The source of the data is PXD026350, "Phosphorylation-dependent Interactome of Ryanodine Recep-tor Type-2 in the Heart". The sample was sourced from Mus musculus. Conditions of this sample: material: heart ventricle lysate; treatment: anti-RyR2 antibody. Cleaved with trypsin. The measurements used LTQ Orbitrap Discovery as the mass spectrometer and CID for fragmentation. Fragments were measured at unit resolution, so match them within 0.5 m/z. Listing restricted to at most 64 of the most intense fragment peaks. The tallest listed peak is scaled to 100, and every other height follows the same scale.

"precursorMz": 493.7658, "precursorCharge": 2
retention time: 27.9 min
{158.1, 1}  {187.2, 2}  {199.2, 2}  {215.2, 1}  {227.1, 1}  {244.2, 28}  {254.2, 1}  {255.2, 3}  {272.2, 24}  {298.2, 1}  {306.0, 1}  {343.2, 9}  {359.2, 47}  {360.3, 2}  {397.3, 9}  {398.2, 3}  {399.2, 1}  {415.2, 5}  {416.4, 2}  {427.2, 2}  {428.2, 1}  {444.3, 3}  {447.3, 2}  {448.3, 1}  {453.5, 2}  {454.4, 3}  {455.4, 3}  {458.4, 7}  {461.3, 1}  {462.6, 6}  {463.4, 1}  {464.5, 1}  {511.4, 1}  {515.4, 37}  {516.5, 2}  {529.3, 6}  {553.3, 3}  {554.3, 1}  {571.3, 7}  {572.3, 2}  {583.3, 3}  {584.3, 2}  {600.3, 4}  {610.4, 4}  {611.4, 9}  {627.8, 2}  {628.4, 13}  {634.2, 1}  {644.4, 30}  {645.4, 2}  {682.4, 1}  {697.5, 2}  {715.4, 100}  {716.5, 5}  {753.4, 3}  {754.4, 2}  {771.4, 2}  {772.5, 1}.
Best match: (cam)-TLAEGVPSR, probability 0.70
Peak labels:
{158.1, 1}[?]  {187.2, 2}[?]  {199.2, 2}[?]  {215.2, 1}[?]  {227.1, 1}[?]  {244.2, 28}[a2 or y2-H2O]  {254.2, 1}[?]  {255.2, 3}[b2-NH3]  {272.2, 24}[b2]  {298.2, 1}[?]  {306.0, 1}[?]  {343.2, 9}[b3]  {359.2, 47}[y3]  {360.3, 2}[y3 M+1]  {397.3, 9}[?]  {398.2, 3}[?]  {399.2, 1}[?]  {415.2, 5}[?]  {416.4, 2}[?]  {427.2, 2}[?]  {428.2, 1}[?]  {444.3, 3}[a4]  {447.3, 2}[?]  {448.3, 1}[?]  {453.5, 2}[?]  {454.4, 3}[b4-H2O]  {455.4, 3}[?]  {458.4, 7}[y4]  {461.3, 1}[?]  {462.6, 6}[?]  {463.4, 1}[?]  {464.5, 1}[?]  {511.4, 1}[?]  {515.4, 37}[y5]  {516.5, 2}[y5 M+1]  {529.3, 6}[b5]  {553.3, 3}[?]  {554.3, 1}[?]  {571.3, 7}[?]  {572.3, 2}[?]  {583.3, 3}[?]  {584.3, 2}[?]  {600.3, 4}[?]  {610.4, 4}[b6-H2O]  {611.4, 9}[?]  {627.8, 2}[?]  {628.4, 13}[b6]  {634.2, 1}[?]  {644.4, 30}[y6]  {645.4, 2}[y6 M+1]  {682.4, 1}[?]  {697.5, 2}[?]  {715.4, 100}[y7]  {716.5, 5}[y7 M+1]  {753.4, 3}[?]  {754.4, 2}[?]  {771.4, 2}[?]  {772.5, 1}[?].